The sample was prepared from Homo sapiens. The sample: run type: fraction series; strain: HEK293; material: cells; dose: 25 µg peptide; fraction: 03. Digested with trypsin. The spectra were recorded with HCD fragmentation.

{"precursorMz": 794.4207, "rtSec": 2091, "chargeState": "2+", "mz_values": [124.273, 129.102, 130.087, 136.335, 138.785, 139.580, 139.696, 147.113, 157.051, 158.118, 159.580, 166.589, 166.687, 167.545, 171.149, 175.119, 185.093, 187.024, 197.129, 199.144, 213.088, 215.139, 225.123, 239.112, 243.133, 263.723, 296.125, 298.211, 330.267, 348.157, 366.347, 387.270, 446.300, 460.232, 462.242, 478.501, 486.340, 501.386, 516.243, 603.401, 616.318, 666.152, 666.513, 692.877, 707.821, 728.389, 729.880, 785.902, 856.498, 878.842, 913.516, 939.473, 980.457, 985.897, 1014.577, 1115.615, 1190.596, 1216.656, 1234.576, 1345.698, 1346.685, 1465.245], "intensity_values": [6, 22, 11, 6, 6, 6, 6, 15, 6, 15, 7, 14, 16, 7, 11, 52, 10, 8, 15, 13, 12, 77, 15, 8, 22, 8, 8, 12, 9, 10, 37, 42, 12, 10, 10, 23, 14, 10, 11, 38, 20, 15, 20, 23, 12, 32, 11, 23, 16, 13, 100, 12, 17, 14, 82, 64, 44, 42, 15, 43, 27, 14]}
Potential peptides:
- EIQ[Deamidated]TTTGNQQVLVR - 98%
Mods: deamidation on Q3
Elemental formula: C66H114N20O25
Theoretical neutral mass: 1586.8264 Da
Mass error: +0.3 ppm
Explained intensity: 46%
Bond coverage: 9 of 13
Protein match: Retinol dehydrogenase 11 (RDH11, Q8TC12)
Position in protein: 84-97
Taxon: Homo sapiens
Order taken from the database: E1-I2, N8-Q10, L12-V13
Marked peaks:
175.119 → y1
215.139 → a2
225.123 → b2-H2O
243.133 → b2
387.270 → y3
486.340 → y4
785.902 → precursor-NH3++
856.498 → y7
913.516 → y8
1014.577 → y9
1115.615 → y10
1216.656 → y11
1345.698 → y12